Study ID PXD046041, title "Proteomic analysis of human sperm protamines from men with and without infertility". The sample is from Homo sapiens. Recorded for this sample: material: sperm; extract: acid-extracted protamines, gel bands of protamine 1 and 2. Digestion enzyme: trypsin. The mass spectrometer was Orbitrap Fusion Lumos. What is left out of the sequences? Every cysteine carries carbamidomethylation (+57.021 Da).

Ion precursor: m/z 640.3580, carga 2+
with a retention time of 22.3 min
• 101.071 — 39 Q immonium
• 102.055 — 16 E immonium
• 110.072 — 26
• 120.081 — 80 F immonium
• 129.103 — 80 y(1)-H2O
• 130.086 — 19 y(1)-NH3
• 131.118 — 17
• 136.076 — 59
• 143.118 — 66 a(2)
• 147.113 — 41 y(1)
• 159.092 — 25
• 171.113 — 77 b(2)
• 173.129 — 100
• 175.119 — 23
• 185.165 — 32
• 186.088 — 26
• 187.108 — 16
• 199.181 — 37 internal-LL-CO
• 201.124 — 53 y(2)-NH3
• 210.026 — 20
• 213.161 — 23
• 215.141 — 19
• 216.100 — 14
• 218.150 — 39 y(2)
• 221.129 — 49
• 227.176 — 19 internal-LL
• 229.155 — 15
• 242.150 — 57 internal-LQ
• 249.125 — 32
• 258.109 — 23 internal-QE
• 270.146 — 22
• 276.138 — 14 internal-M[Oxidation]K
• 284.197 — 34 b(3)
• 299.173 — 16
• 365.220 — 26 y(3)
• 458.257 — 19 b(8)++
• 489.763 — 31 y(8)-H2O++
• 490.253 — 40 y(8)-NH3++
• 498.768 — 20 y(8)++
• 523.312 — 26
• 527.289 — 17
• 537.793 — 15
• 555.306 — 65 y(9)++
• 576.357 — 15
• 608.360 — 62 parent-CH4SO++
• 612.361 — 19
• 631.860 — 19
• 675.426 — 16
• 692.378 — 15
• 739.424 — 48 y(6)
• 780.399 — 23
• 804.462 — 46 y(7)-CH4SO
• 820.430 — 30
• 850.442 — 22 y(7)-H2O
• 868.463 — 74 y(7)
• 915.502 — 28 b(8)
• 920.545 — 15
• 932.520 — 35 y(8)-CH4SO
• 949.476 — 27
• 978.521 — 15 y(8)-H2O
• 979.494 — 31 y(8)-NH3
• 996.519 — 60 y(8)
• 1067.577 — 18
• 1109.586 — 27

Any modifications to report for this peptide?
Yes, this peptide carries oxidation on M7.

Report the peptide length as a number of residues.
The peptide is 11 residues long.

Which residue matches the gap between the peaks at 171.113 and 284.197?
Difference 113.084, in line with leucine or isoleucine (L/I) (residue mass 113.084).

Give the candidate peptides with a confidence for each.
- GLLQEVM[Oxidation]KFAK, 99%

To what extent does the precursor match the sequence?
By calculation the m/z is 640.3576, which means an error of +0.7 ppm.

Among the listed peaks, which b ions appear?
b2, b3 and b8.